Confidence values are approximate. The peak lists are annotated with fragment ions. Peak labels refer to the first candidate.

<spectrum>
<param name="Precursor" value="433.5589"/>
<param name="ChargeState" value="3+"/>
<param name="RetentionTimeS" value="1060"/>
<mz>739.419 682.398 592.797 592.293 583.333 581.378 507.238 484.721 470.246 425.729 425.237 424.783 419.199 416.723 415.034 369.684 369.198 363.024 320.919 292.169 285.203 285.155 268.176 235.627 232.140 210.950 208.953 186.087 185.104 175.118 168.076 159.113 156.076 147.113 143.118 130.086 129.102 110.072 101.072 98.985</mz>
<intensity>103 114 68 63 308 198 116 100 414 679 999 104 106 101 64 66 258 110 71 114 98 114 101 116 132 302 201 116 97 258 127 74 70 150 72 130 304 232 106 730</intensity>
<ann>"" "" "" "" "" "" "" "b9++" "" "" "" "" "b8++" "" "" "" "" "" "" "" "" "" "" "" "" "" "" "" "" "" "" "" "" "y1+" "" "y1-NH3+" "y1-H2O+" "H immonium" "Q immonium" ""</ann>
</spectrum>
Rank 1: GGQTREHAMLAK (strong)
Mods: none; Chemical formula: C53H91N19O17S; Precursor mass error: -0.9 ppm; Backbone bonds with an ion: 3 of 11; Observed mass: 1297.655 Da
Likely also present: QGVLTHGR [z=2] - y1+ 175.118, b2+ 186.087, y2+ 232.140, b3+ 285.155, y3+ 369.198, y4+ 470.246, y5+ 583.333, y6+ 682.398, y7+ 739.419

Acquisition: The sample derives from Homo sapiens. GFP-Trap pull-down from transfected HEK293 lysates, on-bead trypsin/LysC digestion, C18 StageTip desalting; nanoLC (50 cm C18, 91 min gradient) on Q Exactive HF-X, data-dependent top-20 HCD, label-free quantification. Recorded for this sample: strain: HEK293; material: cell lysate; extract: GFP-Trap affinity pull-down. The sample was digested using trypsin. These are HCD spectra acquired on Q Exactive HF-X.